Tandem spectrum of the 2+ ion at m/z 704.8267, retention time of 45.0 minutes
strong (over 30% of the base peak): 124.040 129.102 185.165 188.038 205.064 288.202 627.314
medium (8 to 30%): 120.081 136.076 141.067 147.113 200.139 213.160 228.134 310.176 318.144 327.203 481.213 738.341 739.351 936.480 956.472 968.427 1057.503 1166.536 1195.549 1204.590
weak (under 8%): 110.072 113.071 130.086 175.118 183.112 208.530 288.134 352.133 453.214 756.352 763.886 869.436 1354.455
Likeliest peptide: GM[+15.9949]FTSIEPGYYK, 99%
Elemental formula: C65H93N13O20S | From protein: Xaa-Pro aminopeptidase 2 (XPNPEP2, O43895) | Location: 549-560 | Taxon: Homo sapiens | Neutral mass: 1407.639 Da | Stretches of unproven order: G1-M2, P8-Y10
Fragment ions: immonium F (120.081); y1-H2O (129.102); y1-NH3 (130.086); immonium Y (136.076); b2-CH4SO (141.067); y1 (147.113); b2 (205.064); b3-CH4SO (288.134); y2 (310.176); int(PGY) (318.144); b3 (352.133); y5 (627.314); y6-H2O (738.341); y6 (756.352); y7 (869.436); y8 (956.472); y10 (1204.590)

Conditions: In terms of species, the sample is from Homo sapiens. Conditions of this sample: run type: fraction series; material: kidney cortex biopsy, pooled; fraction: gel slice 09. Cleavage enzyme: trypsin. Analysis was carried out on Q Exactive HF.